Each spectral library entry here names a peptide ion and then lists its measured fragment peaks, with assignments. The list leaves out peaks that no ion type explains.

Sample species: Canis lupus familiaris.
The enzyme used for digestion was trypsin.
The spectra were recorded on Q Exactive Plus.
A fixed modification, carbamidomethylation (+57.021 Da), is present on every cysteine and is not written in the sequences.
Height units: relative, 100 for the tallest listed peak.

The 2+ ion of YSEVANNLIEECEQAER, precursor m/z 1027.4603
171.11; 4 int. VA / 175.12; 26 y1 / 186.09; 6 int. AN
201.12; 7 int. EV-CO / 217.08; 14 int. SE / 223.11; 7 a2
229.10; 4 int. NN / 229.12; 6 int. EV / 233.09; 26 b2-H2O
251.10; 13 b2 / 300.13; 6 int. ANN / 304.16; 8 y2
316.15; 17 int. SEV / 342.18; 6 int. NNL / 362.13; 41 b3-H2O
375.20; 10 y3 / 380.15; 30 b3 / 387.19; 8 int. SEVA
399.20; 3 int. VANN / 413.21; 7 int. ANNL / 418.14; 3 int. CEQ
451.22; 7 a4 / 455.26; 8 int. NNLI / 479.21; 9 b4
503.26; 15 y4 / 522.26; 3 a5 / 532.24; 4 b5-H2O
550.25; 3 b5 / 632.30; 9 y5 / 647.27; 5 b6-NH3
761.31; 11 b7-NH3 / 778.34; 3 b7 / 792.33; 32 y6
874.40; 5 b8-NH3 / 891.42; 6 b8 / 921.38; 35 y7
1050.42; 100 y8 / 1163.50; 91 y9 / 1276.59; 40 y10
1390.63; 32 y11 / 1504.67; 43 y12 / 1575.71; 60 y13
Confidence: very strong, 99%